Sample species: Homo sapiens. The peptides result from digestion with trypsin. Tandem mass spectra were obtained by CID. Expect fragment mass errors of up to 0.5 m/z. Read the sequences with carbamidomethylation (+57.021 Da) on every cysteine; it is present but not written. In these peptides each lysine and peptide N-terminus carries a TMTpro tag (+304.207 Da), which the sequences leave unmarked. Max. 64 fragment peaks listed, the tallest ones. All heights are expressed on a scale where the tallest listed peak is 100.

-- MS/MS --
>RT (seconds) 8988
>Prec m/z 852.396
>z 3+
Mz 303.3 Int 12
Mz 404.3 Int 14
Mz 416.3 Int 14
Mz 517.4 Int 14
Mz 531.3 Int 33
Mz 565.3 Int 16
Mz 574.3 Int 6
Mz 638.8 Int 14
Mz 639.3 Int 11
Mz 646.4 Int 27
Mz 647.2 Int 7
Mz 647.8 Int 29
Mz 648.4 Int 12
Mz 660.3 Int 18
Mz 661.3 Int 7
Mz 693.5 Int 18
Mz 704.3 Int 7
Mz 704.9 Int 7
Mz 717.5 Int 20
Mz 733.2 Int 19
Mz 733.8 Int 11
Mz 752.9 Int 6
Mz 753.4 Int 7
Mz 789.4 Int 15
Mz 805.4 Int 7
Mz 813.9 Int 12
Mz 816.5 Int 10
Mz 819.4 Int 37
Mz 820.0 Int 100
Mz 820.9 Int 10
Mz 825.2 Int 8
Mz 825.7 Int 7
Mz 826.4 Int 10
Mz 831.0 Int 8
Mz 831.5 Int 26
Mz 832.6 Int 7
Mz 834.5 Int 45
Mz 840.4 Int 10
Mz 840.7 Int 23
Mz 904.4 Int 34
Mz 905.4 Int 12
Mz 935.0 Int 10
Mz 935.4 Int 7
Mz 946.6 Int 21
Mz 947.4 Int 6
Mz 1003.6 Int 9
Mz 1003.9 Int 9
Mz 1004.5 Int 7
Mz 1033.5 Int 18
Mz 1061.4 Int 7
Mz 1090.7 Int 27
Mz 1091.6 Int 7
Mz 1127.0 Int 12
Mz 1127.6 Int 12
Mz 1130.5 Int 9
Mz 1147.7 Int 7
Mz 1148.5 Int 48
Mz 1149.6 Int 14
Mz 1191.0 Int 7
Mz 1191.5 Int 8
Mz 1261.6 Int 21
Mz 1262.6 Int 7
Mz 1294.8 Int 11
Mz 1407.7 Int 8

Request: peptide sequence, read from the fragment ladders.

The precursor has m/z 852.396 and charge 3+, which gives a neutral mass of 2554.166 Da.

y series read C-terminus first; origin at water plus a proton (19.018):
y2 303.3: +284.3 = a gap, perhaps F + H, or H + M(+15.99), or Q + R
y3 416.3: +113.0 = L/I
y4 531.3: +115.0 = D
y5 660.3: +129.0 = E
y6 789.4: +129.1 = E
y7 904.4: +115.0 = D
y8 1033.5: +129.1 = E
y9 1148.5: +115.0 = D
y10 1261.6: +113.1 = L/I
The gap from the last y ion to the whole peptide (MH+) is 1293.6, which corresponds to a stretch of undetermined residues

Starting from a proton (1.007), the b series reads from the N-terminus:
b1 404.3: +403.3 = V with the terminal +304.21
b2 517.4: +113.1 = L/I
b3 646.4: +129.0 = E
b4 717.5: +71.1 = A
b5 831.5: +114.0 = N
b6 946.6: +115.1 = D
b7 1003.6: +57.0 = G
b8 1090.7: +87.1 = S
b9 1147.7: +57.0 = G
b10 1294.8: +147.1 = possibly F, or M(+15.99)
b11 1407.7: +112.9 = L/I

The steps fix VLEANDGSG<gap 147.1>LDEDEEDL<gap 284.3>, where a mass stands for residues that they leave open. Mass does not tell L from I, so L stands for either.

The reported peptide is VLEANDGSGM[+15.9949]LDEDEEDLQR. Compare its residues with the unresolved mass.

M[+15.9949] accounts for the 147.1 gap (calc. 147.035).
QR accounts for the 284.3 gap (calc. 284.160).
Calculated mass 2554.167 Da; observed 2554.166 Da.

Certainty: confident, 99%
Peak annotations: 303.3 [y(2)] | 404.3 [b(1)] | 416.3 [y(3)] | 517.4 [b(2)] | 531.3 [y(4)] | 638.8 [b(10)-H2O(2+)] | 646.4 [b(3)] | 647.8 [b(10)(2+)] | 660.3 [y(5)] | 661.3 [y(5)+i] | 704.3 [b(11)(2+)] | 717.5 [b(4)] | 733.2 [y(12)(2+)] | 752.9 [b(12)-H2O(2+)] | 789.4 [y(6)] | 805.4 [y(14)(2+)] | 826.4 [b(13)(2+)] | 831.5 [b(5)] | 832.6 [b(5)+i] | 904.4 [y(7)] | 905.4 [y(7)+i] | 946.6 [b(6)] | 947.4 [b(6)+i] | 1003.6 [b(7)] | 1033.5 [y(8)] | 1061.4 [b(17)-H2O(2+)] | 1090.7 [b(8)] | 1091.6 [b(8)+i] | 1127.0 [b(18)(2+)] | 1130.5 [y(9)-H2O or b(9)-NH3] | 1147.7 [b(9)] | 1148.5 [y(9)] | 1149.6 [y(9)+i] | 1191.5 [b(19)(2+)] | 1261.6 [y(10)] | 1262.6 [y(10)+i] | 1294.8 [b(10)] | 1407.7 [b(11)]